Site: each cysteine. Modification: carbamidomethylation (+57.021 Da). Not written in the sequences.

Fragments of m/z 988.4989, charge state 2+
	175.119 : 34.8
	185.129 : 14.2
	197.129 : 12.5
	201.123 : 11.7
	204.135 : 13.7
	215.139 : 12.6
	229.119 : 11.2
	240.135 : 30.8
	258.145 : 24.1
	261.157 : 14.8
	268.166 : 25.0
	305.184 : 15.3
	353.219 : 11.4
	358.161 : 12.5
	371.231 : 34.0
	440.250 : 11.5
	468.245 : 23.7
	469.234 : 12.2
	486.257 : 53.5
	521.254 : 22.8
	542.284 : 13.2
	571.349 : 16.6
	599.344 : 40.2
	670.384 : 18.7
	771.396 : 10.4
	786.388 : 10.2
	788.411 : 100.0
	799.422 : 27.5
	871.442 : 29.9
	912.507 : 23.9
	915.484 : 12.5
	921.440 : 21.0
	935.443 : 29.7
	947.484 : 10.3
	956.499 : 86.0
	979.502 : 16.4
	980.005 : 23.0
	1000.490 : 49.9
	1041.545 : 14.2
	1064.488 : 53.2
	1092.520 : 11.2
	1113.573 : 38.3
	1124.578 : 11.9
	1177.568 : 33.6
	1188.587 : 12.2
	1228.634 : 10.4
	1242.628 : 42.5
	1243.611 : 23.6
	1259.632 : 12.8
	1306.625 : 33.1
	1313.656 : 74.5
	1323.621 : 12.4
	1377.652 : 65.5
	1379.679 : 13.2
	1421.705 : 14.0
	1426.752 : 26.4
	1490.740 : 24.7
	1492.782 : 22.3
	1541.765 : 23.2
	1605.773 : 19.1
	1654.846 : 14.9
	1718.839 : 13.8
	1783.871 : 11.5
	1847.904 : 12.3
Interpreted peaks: -
Candidate: none found

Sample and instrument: Peptides were generated by digestion with trypsin. Data acquired on Q Exactive.